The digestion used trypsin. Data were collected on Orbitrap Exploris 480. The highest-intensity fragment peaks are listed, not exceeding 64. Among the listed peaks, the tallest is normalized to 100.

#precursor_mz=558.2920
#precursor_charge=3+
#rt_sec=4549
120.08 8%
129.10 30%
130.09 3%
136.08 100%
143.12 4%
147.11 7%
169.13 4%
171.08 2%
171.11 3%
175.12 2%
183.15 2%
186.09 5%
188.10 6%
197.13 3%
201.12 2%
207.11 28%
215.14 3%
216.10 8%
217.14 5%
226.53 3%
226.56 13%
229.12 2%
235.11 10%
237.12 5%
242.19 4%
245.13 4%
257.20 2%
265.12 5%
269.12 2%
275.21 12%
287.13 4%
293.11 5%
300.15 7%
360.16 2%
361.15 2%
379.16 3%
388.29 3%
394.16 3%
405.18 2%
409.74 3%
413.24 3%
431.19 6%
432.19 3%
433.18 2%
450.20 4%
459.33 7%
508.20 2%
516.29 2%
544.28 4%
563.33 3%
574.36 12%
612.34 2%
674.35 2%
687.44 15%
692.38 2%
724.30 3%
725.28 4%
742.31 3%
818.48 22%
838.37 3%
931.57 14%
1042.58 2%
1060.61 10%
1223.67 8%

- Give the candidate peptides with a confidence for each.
  YANTYEIMLDAIKK, probability 0.99

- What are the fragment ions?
  - 147.11: y1
- 275.21: y2
- 388.29: y3
- 459.33: y4
- 574.36: y5
- 687.44: y6
- 818.48: y7
- 409.74: y7^2
- 931.57: y8
- 1060.61: y9
- 1223.67: y10
- 612.34: y10^2
- 235.11: b2
- 450.20: b4
- 742.31: b6
- 129.10: y1-18
- 130.09: y1-17
- 257.20: y2-18
- 432.19: b4-18
- 724.30: b6-18
- 725.28: b6-17
- 838.37: b7-17
- 207.11: a2
- 186.09: int(AN)
- 188.10: int(NT-28)
- 201.12: int(LD-28)
- 216.10: int(NT)
- 217.14: int(IM-28)
- 229.12: int(LD)
- 237.12: int(TY-28)
- 242.19: int(IK)
- 245.13: int(IM)
- 265.12: int(TY)
- 269.12: int(ANT-18)
- 287.13: int(ANT)
- 300.15: int(LDA)
- 360.16: int(MLD)
- 361.15: int(NTY-18)
- 379.16: int(NTY)
- 394.16: int(TYE)
- 413.24: int(LDAI)
- 431.19: int(MLDA)
- 508.20: int(NTYE)
- 136.08: imm(Y)

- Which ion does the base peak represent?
  The m/z 136.08 peak is imm(Y), meaning the immonium ion of tyrosine.